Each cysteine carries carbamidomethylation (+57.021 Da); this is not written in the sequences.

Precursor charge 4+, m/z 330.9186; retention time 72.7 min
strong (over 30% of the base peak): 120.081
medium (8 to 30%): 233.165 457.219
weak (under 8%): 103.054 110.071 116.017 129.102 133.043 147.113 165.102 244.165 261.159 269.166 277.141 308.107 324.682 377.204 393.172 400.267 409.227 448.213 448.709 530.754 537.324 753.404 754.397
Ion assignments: imm. F (120.081) | a2 (233.165) | y7++ (457.219) | y4 (537.324) | y8++ (530.754) | y4++ (269.166) | imm. H (110.071) | y6 (753.404) | y6++ (377.204) | y1-H2O (129.102) | y2 (244.165) | y3 (400.267) | y7-NH3++ (448.709) | imm. C(cam) (133.043) | b2 (261.159) | int(FC) (308.107) | y5-H2O++ (324.682) | y7-H2O++ (448.213) | y1 (147.113)
Sequence: FLFCSEHRPK - 99%
Modified residues: only the fixed ones
Chemical formula: C60H89N17O15S
Precursor error: +0.6 ppm
Explained intensity: 89%
Observed mass: 1319.645 Da

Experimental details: Taxon: Homo sapiens. Sample details: material: peripheral blood mononuclear cell nuclear extract; treatment: none (nuclear proteome); extract: nuclear extract, FASP digest; method: label-free, UPS2 spike-in. Fragmentation technique: HCD.